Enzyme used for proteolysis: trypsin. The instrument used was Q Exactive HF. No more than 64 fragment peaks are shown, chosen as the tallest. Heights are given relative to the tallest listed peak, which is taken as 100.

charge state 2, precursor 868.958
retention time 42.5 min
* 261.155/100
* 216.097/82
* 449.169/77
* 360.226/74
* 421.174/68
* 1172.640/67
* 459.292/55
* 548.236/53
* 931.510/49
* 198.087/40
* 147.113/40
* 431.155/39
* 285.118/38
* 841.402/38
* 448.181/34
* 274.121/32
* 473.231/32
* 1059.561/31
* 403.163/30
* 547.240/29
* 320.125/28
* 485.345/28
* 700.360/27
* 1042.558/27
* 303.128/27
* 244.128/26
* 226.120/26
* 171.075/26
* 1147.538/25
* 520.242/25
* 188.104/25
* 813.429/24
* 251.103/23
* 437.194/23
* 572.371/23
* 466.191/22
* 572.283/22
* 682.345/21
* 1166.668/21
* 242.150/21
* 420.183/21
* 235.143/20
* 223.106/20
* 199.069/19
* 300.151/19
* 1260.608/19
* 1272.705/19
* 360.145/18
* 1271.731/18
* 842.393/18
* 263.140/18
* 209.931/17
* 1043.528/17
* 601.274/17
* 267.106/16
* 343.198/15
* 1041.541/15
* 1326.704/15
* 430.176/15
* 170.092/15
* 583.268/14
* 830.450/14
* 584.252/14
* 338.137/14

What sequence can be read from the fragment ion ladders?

Since the precursor at m/z 868.958 has charge 2+, its neutral mass is 1735.901 Da.

y ladder, starting at 19.018 for water plus a proton, read from the C-terminus:
y1 147.113: +128.095 = K
y2 261.155: +114.042 = N
y3 360.226: +99.071 = V
y4 459.292: +99.066 = V
y5 572.371: +113.079 = L/I
y7 830.450: +258.079 = perhaps E + E
y8 931.510: +101.060 = T
y9 1059.561: +128.051 = Q
y10 1172.640: +113.079 = L/I
MH+ - last y ion: 564.27 = residues left unassigned

Reading the b ions from the N-terminus, with a proton (1.007) as the start:
b2 216.097: +215.090 = tentatively N + T, or Q + S, order unknown
b3 303.128: +87.031 = S
b4 466.191: +163.063 = Y

Joining the ladders at b 466.191 and y 1172.640: 99.08 = V

Putting the steps together: (215.090 Da)SYVLQT(258.079 Da)LVVNK. This is not a full sequence. L stands for leucine or isoleucine, which have the same mass.

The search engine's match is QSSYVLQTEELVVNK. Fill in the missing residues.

QS weighs 215.091, for the gap of 215.090.
EE weighs 258.085, for the gap of 258.079.
Its calculated mass is 1735.899 Da, and the precursor gives 1735.901.

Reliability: confident
Explained peaks:
mz,ion
261.155,y_2
216.097,b_2
449.169,b_4-17
360.226,y_3
1172.640,y_10
459.292,y_4
548.236,b_5-17
931.510,y_8
198.087,b_2-18
147.113,y_1
285.118,b_3-18
448.181,b_4-18
1059.561,y_9
1042.558,y_9-17
303.128,b_3
244.128,y_2-17
1147.538,b_10-18
188.104,a_2
813.429,y_7-17
251.103,internal-SY
572.371,y_5
466.191,b_4
242.150,internal-LQ
235.143,internal-YV-28
223.106,internal-SY-28
199.069,b_2-17
1260.608,b_11-18
1271.731,y_11
263.140,internal-YV
343.198,y_3-17
1041.541,y_9-18
830.450,y_7